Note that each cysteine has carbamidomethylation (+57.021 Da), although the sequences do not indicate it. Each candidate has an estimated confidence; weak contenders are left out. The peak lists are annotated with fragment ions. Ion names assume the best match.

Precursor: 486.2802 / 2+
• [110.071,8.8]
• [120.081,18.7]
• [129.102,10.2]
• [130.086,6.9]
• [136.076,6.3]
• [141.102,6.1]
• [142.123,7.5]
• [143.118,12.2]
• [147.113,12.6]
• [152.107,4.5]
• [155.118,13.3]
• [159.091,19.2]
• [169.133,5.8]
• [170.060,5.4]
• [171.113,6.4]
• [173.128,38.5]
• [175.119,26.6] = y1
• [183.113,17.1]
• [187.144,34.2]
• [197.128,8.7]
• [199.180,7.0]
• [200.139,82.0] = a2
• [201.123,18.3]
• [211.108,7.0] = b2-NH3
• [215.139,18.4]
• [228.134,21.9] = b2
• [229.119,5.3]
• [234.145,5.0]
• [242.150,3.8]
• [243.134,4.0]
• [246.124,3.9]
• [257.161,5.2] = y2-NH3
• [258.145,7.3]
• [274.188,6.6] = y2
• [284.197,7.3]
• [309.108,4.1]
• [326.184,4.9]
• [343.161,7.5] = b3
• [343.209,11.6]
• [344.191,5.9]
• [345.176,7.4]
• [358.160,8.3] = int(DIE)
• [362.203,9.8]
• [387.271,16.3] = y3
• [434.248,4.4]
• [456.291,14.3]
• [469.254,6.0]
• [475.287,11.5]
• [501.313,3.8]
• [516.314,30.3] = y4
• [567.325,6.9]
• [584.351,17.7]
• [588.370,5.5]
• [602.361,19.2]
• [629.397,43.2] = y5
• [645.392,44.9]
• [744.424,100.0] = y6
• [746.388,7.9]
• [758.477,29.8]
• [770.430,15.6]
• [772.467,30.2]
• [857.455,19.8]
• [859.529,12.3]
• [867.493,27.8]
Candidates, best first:
- NLDIEIVR (confidence 99%)
Explained intensity: 36%
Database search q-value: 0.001
Source protein: 23S rRNA (Uracil(1939)-C(5))-methyltransferase RlmD (rlmD, A0A857DIF0)
Position in protein: 26-33
Stretches of unproven order: N1-L2
Likely interfering peptide: LTIGLIQSK [z=2] - y1 147.113, b2 215.139, y2 234.145, y3 362.203, y4 475.287, y5 588.370, y6 645.392, y7 758.477, y8 859.529

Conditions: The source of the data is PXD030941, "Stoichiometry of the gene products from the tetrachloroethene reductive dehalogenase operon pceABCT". Organism: Dehalobacter restrictus. Proteins were digested with trypsin. The fragmentation method was HCD, and the measurements were made on Orbitrap Exploris 480.